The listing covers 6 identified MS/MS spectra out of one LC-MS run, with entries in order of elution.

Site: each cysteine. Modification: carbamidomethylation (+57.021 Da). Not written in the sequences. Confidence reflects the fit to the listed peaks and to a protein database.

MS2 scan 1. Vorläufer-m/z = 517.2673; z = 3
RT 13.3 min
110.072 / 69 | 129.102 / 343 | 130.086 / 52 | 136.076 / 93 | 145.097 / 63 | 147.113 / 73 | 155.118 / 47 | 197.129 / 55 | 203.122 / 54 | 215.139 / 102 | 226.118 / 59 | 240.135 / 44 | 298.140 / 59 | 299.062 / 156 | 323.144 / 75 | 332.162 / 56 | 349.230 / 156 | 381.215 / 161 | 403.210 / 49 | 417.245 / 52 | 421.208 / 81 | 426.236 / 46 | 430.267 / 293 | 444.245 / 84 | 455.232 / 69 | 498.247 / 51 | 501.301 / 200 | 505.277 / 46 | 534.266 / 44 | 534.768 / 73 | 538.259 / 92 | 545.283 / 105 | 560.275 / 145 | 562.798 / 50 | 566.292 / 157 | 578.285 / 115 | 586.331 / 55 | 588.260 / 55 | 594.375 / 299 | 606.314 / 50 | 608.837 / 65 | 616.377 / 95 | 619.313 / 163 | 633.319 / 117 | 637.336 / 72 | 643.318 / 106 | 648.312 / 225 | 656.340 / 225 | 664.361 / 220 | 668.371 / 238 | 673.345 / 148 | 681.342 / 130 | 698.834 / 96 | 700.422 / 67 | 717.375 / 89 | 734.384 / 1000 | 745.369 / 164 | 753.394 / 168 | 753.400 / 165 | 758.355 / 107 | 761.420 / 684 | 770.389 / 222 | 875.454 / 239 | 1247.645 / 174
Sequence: TATAQTTNPYAPVSK
Confidence: good, 90%
Assigned peaks:
mz,ion
129.102,y1-H2O
130.086,y1-NH3
136.076,Y immonium
145.097,a2
147.113,y1
332.162,internal PYA
381.215,y7 2+
430.267,y4
455.232,b5-H2O
501.301,y5
664.361,y6
761.420,y7
875.454,y8

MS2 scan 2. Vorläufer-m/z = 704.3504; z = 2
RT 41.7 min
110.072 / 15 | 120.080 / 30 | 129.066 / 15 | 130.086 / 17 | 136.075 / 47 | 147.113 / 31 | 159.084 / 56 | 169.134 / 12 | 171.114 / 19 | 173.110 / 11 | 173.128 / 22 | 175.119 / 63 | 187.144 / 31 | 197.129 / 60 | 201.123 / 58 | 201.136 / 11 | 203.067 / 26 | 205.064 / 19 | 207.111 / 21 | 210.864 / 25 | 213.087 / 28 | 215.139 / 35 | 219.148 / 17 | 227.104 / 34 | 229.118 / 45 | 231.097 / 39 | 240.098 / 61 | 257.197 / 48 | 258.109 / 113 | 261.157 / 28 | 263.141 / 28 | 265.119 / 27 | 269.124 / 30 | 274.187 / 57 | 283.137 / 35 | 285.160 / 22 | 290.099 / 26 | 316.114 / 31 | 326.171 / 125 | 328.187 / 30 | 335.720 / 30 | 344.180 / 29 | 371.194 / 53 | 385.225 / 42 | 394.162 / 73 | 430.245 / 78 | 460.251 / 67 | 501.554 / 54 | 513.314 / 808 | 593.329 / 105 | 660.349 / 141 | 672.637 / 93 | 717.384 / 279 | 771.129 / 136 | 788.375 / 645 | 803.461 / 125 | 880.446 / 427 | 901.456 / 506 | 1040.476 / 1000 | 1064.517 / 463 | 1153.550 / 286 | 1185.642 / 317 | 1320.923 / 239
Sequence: ITEYLCDPLQR
Confidence: firm, 99%
Assigned peaks:
mz,ion
136.075,Y immonium
175.119,y1
187.144,a2
197.129,b2-H2O
215.139,b2
326.171,b3-H2O
344.180,b3
394.162,internal TEY
513.314,y4
788.375,y6
901.456,y7
1064.517,y8

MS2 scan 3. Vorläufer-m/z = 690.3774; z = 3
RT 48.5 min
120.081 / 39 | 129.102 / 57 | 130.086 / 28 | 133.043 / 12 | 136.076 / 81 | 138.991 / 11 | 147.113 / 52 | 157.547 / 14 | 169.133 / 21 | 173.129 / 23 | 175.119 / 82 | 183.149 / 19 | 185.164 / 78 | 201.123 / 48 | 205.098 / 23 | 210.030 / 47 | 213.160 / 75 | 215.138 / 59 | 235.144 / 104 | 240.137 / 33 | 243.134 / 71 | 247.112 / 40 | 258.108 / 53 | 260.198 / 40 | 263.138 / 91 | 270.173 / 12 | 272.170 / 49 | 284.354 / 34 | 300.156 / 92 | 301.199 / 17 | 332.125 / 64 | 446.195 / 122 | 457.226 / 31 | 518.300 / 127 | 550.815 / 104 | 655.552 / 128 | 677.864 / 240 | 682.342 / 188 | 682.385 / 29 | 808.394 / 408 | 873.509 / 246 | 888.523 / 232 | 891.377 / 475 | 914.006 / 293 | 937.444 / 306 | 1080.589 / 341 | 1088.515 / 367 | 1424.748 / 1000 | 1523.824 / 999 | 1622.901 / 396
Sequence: LEGFVVAAGQPLGEQELRR
Confidence: good, 90%
Assigned peaks:
mz,ion
120.081,F immonium
175.119,y1
205.098,internal GF
215.138,a2
243.134,b2
258.108,internal EQ
300.156,b3
914.006,y17 2+
1080.589,y9-NH3
1424.748,y13
1523.824,y14
1622.901,y15

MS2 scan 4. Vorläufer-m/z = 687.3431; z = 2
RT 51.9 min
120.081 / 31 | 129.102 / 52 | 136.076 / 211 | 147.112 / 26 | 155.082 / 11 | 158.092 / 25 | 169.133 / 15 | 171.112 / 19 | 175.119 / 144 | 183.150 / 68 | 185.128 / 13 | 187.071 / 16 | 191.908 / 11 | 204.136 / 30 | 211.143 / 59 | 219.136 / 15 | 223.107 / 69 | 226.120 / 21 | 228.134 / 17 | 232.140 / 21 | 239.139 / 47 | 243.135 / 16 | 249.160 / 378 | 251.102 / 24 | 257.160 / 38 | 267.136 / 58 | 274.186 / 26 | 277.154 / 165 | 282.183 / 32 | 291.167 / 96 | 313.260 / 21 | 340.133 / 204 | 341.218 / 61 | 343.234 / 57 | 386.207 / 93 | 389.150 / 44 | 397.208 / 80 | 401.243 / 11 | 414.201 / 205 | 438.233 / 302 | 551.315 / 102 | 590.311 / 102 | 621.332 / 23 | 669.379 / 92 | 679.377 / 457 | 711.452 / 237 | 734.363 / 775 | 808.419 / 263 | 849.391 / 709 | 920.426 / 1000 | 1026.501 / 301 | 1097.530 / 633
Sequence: YLASMEGAIFSGK
Confidence: firm, 99%
Assigned peaks:
mz,ion
120.081,F immonium
129.102,y1-H2O
136.076,Y immonium
147.112,y1
204.136,y2
249.160,a2
277.154,b2
291.167,y3
389.150,internal MEGA
438.233,y4
551.315,y5
679.377,y7
808.419,y8
1026.501,y10
1097.530,y11

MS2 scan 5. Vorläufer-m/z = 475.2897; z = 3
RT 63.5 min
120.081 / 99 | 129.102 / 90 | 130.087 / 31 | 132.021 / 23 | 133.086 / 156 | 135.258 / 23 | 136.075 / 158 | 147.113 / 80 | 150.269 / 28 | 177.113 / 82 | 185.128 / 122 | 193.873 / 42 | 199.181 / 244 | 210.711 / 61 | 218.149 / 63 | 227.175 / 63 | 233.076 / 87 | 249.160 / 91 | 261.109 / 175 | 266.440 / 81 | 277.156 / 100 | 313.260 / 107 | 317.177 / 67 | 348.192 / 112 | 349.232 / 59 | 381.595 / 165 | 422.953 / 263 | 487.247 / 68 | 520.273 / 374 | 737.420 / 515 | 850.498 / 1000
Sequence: LLALYLDKYIAK
Confidence: good, 90%
Assigned peaks:
mz,ion
129.102,y1-H2O
130.087,y1-NH3
136.075,Y immonium
147.113,y1
185.128,internal LA
199.181,a2
218.149,y2
227.175,b2
249.160,internal LY-CO
277.156,internal LY
348.192,internal ALY
520.273,internal YLDK
737.420,y6
850.498,y7

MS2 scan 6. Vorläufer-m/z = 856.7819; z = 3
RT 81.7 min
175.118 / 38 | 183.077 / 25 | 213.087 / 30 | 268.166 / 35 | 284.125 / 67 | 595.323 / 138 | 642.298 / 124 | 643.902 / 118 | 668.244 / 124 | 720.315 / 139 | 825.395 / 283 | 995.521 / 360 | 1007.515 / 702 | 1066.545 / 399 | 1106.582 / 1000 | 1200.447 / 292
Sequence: VALTDIHDAAVPDALAGLTEGTYVR
Confidence: good, 90%
Assigned peaks:
mz,ion
175.118,y1
213.087,internal PD
268.166,internal AVP
284.125,internal PDA
595.323,y5
825.395,y7
995.521,y9
1007.515,b10
1066.545,y10
1106.582,b11

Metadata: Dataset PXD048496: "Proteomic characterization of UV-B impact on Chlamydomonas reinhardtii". Taxonomy: Chlamydomonas reinhardtii. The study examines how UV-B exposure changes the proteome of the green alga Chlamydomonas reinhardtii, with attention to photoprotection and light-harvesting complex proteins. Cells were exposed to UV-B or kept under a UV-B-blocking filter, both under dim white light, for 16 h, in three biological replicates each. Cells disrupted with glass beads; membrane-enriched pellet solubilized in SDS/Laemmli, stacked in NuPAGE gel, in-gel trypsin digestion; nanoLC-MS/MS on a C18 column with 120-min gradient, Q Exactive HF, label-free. Recorded for this sample: material: cells, membrane-enriched pellet; treatment: UV-B; time: 16 h; medium: High Salt Medium. The protease used was trypsin. The peptides were measured on Q Exactive HF.